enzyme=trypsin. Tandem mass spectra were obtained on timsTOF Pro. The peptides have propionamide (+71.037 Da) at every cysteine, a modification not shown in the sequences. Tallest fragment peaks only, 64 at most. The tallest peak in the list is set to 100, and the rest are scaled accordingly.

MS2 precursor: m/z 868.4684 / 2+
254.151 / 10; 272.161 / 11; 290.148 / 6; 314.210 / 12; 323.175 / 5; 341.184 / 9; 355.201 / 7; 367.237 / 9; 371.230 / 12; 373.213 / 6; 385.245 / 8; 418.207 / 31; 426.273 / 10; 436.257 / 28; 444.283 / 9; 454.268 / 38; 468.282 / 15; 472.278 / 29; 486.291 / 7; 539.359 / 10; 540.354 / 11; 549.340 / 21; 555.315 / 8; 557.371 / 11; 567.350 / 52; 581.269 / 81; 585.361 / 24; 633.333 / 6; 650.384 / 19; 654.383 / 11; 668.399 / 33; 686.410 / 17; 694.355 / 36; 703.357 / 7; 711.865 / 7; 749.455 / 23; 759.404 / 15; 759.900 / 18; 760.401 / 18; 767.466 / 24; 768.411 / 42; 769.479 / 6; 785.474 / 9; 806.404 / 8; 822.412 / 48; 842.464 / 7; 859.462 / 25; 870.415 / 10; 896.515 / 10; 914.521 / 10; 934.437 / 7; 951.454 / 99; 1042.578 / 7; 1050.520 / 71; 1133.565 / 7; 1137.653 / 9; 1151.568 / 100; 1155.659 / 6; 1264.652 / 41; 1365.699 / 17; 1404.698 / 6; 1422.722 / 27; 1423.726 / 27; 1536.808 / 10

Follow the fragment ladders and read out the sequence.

Precursor m/z 868.4684, charge 2+, neutral mass 1734.922 Da.

In the y series, reading runs from the C-terminus and begins at water plus a proton (19.018):
y2 290.148: +271.130 = a gap that fits D + R (order open)
y3 418.207: +128.059 = Q
y4 581.269: +163.062 = Y
y5 694.355: +113.086 = L/I
y6 822.412: +128.057 = Q
y7 951.454: +129.042 = E
y8 1050.520: +99.066 = V
y9 1151.568: +101.048 = T
y10 1264.652: +113.084 = L/I
y11 1365.699: +101.047 = T
y12 1422.722: +57.023 = G
Subtracting the last y ion from MH+: 313.21 = a stretch that the mass alone does not identify

b series, reading in from the N-terminus, initial value a proton (1.007):
b? 314.210: +313.203 = a stretch that the mass alone does not identify
b? 371.230: +57.020 = G
b? 472.278: +101.048 = T
b? 585.361: +113.083 = L/I
b? 686.410: +101.049 = T
b? 785.474: +99.064 = V
b? 914.521: +129.047 = E
b? 1042.578: +128.057 = Q
b? 1155.659: +113.081 = L/I

Reading, N- to C-terminus: (313.203 Da)GTLTVEQLYQ(271.130 Da) (unresolved stretches are given as masses). L is written for L/I.

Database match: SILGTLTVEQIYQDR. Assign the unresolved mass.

313.203 Da is SIL, whose residues add up to 313.200.
271.130 Da is DR, whose residues add up to 271.128.
Calculated mass 1734.915 Da; observed 1734.922 Da.

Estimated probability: 99%
Fragment ions: internal-LGT-H2O = 254.15 | internal-LGT = 272.16 | y2 = 290.15 | b3 = 314.21 | b4 = 371.23 | internal-ILGT = 385.25 | y3 = 418.21 | a5 = 444.28 | b5-H2O = 454.27 | b5 = 472.28 | b6-H2O = 567.35 | y4 = 581.27 | b6 = 585.36 | b7-H2O = 668.40 | b7 = 686.41 | y5 = 694.36 | y12-NH3^2 = 703.36 | y12^2 = 711.87 | y13-H2O^2 = 759.40 | y13-NH3^2 = 759.90 | y13-NH3^2 13C = 760.40 | b8-H2O = 767.47 | y13^2 = 768.41 | b8 = 785.47 | y6 = 822.41 | precursor-H2O^2 = 859.46 | b9-H2O = 896.52 | b9 = 914.52 | y7-NH3 = 934.44 | y7 = 951.45 | b10 = 1042.58 | y8 = 1050.52 | y9-H2O = 1133.57 | b11-H2O = 1137.65 | y9 = 1151.57 | b11 = 1155.66 | y10 = 1264.65 | y11 = 1365.70 | y12-H2O = 1404.70 | y12 = 1422.72 | y12 13C = 1423.73